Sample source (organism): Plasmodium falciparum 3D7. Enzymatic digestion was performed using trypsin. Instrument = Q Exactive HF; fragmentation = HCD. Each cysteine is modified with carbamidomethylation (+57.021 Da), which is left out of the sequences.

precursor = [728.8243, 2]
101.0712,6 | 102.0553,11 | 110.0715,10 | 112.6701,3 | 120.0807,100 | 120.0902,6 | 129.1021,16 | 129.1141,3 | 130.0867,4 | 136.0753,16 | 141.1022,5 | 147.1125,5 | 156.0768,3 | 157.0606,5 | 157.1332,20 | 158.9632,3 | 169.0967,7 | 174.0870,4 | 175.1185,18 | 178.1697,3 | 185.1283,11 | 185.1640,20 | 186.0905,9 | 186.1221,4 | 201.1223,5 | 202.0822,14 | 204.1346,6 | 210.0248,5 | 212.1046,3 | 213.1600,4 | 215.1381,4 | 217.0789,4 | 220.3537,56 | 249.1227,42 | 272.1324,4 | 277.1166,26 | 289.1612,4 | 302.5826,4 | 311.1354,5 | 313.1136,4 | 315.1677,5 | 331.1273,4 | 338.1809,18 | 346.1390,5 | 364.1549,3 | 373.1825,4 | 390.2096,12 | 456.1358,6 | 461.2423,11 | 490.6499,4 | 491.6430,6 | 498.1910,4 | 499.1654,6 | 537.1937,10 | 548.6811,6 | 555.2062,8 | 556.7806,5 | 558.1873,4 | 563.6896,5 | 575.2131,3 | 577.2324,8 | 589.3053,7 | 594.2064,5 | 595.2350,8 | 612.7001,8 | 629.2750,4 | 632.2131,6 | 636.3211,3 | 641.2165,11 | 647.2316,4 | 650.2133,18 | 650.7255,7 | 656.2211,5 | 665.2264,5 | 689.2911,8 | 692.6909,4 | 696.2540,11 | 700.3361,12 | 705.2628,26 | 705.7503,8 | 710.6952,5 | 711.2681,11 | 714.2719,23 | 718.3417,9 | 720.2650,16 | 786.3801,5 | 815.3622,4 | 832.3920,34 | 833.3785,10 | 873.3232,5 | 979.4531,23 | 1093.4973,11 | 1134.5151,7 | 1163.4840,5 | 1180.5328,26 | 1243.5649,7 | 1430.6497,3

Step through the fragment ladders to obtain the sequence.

From precursor m/z 728.8243 and charge 2+, the neutral mass comes to 1455.634 Da.

y series, read from the C-terminus, beginning at water plus a proton (19.018):
y1 175.1185: +156.1007 = R
y2 289.1612: +114.0427 = N
y3 390.2096: +101.0484 = T
y4 461.2423: +71.0327 = A
y5 589.3053: +128.0630 = Q
y6 718.3417: +129.0364 = maybe E
y7 832.3920: +114.0503 = N
y8 979.4531: +147.0611 = F
y9 1093.4973: +114.0442 = N
y10 1180.5328: +87.0355 = S
Spacing between the final y ion and MH+: 276.11 = perhaps E + F (order unknown)

b ions read from the N-terminal end; the starting point is a proton (1.007):
b2 277.1166: +276.1093 = perhaps E + F (order unknown)
b3 364.1549: +87.0383 = S

Sequence with mass gaps: <276.1093>SNFN<129.0364>QATNR.

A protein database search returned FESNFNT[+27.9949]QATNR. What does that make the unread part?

276.1093 = FE (calculated 276.111)
129.0364 = T[+27.9949] (calculated 129.043)
Peptide mass: 1455.638 Da (calculated).

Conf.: strong
Identified fragments:
  120.0807 immonium F
  249.1227 a2
  832.3920 y7
  1180.5328 y10
  277.1166 b2
  979.4531 y8
  175.1185 y1
  390.2096 y3
  700.3361 y6-H2O
  102.0553 immonium E
  461.2423 y4
  1093.4973 y9
  718.3417 y6
  589.3053 y5
  101.0712 immonium Q
  346.1390 b3-H2O
  815.3622 y7-NH3
  289.1612 y2
  272.1324 y2-NH3
  373.1825 y3-NH3
  364.1549 b3
  129.1141 immonium R